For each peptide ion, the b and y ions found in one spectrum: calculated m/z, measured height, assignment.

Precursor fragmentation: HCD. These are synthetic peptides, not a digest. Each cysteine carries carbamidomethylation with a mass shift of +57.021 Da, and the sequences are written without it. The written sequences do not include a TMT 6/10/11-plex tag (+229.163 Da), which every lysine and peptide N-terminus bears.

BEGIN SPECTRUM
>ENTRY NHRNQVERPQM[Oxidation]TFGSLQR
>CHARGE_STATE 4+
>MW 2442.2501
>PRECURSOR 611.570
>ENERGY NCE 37
#mz  rel. int.  Ion
175.119  999  y1
303.178  57  y2
319.190  143  b3++
344.213  143  b1
376.212  143  b4++
421.900  143  b8+++
440.241  86  b5++
454.251  57  b9+++
481.272  143  b2
489.775  86  b6++
503.294  114  y4
554.296  228  b7++
560.315  571  y5
628.655  29  b13+++
632.347  86  b8++
647.662  57  b14+++
676.673  114  b15+++
680.873  143  b9++
707.383  856  y6
714.367  86  b16+++
733.364  143  y12++
757.053  57  b17+++
808.431  371  y7
903.949  57  y15++
END SPECTRUM

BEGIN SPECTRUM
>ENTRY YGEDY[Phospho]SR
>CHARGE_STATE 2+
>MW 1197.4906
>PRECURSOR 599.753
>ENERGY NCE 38
#mz  rel. int.  Ion
175.119  599  y1
262.151  70  y2
393.234  250  b1
450.255  100  b2
505.181  629  y3
579.298  170  b3
620.208  180  y4
694.325  999  b4
749.250  30  y5
806.272  350  y6
937.354  160  b5
END SPECTRUM

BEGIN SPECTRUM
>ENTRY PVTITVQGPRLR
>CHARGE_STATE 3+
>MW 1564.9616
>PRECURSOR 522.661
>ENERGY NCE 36
#mz  rel. int.  Ion
175.119  909  y1
271.182  130  y4++
288.203  130  y2
299.693  160  y5++
363.722  140  y6++
413.256  140  y7++
426.291  360  b2
444.304  40  y3
463.780  130  y8++
520.322  120  y9++
527.339  999  b3
570.846  300  y10++
598.378  320  y5
620.380  250  y11++
639.890  320  b10++
640.423  729  b4
696.432  330  b11++
726.437  280  y6
741.471  909  b5
825.505  150  y7
840.539  200  b6
926.553  290  y8
968.598  80  b7
1039.637  80  y9
1140.685  150  y10
1239.753  40  y11
END SPECTRUM

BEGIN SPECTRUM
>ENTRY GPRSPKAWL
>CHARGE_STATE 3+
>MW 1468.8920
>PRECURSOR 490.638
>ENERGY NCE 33
#mz  rel. int.  Ion
132.102  575  y1
270.676  999  b3++
287.192  273  b1
314.192  545  b4++
318.181  424  y2
422.268  121  y5++
541.348  91  b6++
576.866  242  b7++
592.361  454  y8++
627.378  91  b4
669.906  91  b8++
843.529  273  y5
930.561  121  y6
END SPECTRUM

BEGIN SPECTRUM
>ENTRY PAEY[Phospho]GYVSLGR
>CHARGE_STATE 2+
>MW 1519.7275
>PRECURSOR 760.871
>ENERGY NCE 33
#mz  rel. int.  Ion
175.119  999  y1
232.140  629  y2
345.224  260  y3
398.260  619  b2
432.257  999  y4
527.303  609  b3
531.325  240  y5
694.388  80  y6
770.332  220  b4
827.354  430  b5
990.417  709  b6
994.439  280  y8
1089.486  699  b7
1123.482  240  y9
1176.518  160  b8
1194.519  230  y10
1289.602  90  b9
1346.623  539  b10
END SPECTRUM

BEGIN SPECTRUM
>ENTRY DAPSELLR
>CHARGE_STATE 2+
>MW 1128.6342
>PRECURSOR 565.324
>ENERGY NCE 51
#mz  rel. int.  Ion
175.119  999  y1
288.203  100  y2
345.197  979  b1
401.287  160  y3
416.234  789  b2
513.287  140  b3
530.330  30  y4
600.319  360  b4
617.362  50  y5
714.414  70  y6
729.362  360  b5
785.452  260  y7
842.446  10  b6
END SPECTRUM

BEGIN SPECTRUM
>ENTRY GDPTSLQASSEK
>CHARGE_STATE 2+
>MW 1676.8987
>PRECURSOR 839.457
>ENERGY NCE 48
#mz  rel. int.  Ion
287.192  180  b1
376.276  180  y1
402.219  999  b2
499.271  30  b3
505.318  40  y2
592.350  40  y3
600.319  60  b4
679.382  50  y4
687.351  100  b5
750.419  30  y5
800.435  30  b6
878.478  10  y6
928.494  30  b7
END SPECTRUM

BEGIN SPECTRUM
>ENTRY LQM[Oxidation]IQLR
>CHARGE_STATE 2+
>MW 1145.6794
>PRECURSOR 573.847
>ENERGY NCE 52
#mz  rel. int.  Ion
175.119  949  y1
288.203  140  y2
343.254  699  b1
416.262  120  y3
471.313  999  b2
529.346  160  y4
618.348  80  b3
END SPECTRUM

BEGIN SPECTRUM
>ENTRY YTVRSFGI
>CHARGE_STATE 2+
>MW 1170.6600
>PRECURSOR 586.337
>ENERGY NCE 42
#mz  rel. int.  Ion
132.102  280  y1
189.123  480  y2
336.192  70  y3
375.229  609  b4++
390.224  30  y7++
393.234  579  b1
418.745  140  b5++
423.224  20  y4
492.279  70  b6++
494.281  999  b2
520.790  180  b7++
579.325  140  y5
593.350  629  b3
678.393  120  y6
779.441  320  y7
END SPECTRUM

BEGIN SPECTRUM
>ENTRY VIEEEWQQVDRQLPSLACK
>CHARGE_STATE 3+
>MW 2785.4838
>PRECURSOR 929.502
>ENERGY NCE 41
#mz  rel. int.  Ion
329.239  999  b1
376.276  310  y1
442.323  370  b2
536.306  260  y2
571.365  410  b3
607.344  210  y3
651.382  40  y9++
700.408  420  b4
720.428  70  y4
807.460  80  y5
821.425  20  b11++
822.459  10  y12++
829.450  589  b5
885.455  10  b12++
886.488  30  y13++
904.512  230  y6
979.528  10  y14++
1015.530  110  b6
1017.596  40  y7
1143.588  100  b7
1145.655  50  y8
1271.647  30  b8
1485.742  20  b10
END SPECTRUM

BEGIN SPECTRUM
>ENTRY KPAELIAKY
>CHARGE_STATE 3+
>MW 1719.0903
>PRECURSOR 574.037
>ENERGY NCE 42
#mz  rel. int.  Ion
182.081  20  y1
294.218  200  b1++
342.744  30  b2++
378.263  140  b3++
442.784  999  b4++
499.326  539  b5++
539.339  310  y2
555.868  240  b6++
567.342  20  y8++
587.428  470  b1
591.387  130  b7++
610.376  659  y3
684.481  10  b2
723.460  270  y4
755.518  40  b3
836.544  140  y5
884.561  260  b4
965.587  80  y6
997.645  160  b5
1036.624  50  y7
1110.729  70  b6
1133.677  310  y8
1181.766  40  b7
END SPECTRUM

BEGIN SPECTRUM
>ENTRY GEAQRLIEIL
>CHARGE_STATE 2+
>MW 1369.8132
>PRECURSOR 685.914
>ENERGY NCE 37
#mz  rel. int.  Ion
132.102  87  y1
245.186  87  y2
287.192  43  b1
386.219  304  b5++
416.234  174  b2
442.761  130  b6++
487.271  130  b3
499.303  130  b7++
563.825  999  b8++
615.330  87  b4
620.367  217  b9++
955.594  87  y8
1126.642  43  b8
END SPECTRUM

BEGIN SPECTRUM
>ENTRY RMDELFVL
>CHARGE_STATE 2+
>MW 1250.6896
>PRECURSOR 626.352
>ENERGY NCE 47
#mz  rel. int.  Ion
132.102  122  y1
231.170  122  y2
381.194  999  b4++
386.271  163  b1
437.736  143  b5++
511.271  41  b6++
517.312  41  b2
632.339  510  b3
761.381  612  b4
874.465  184  b5
1021.534  41  b6
END SPECTRUM

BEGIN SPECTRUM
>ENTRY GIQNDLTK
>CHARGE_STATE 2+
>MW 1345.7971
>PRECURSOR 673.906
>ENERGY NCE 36
#mz  rel. int.  Ion
287.192  310  b1
376.276  519  y1
400.276  400  b2
477.323  340  y2
528.334  260  b3
590.407  789  y3
642.377  180  b4
705.434  180  y4
757.404  999  b5
819.477  280  y5
870.488  270  b6
947.536  290  y6
971.536  220  b7
1060.620  80  y7
END SPECTRUM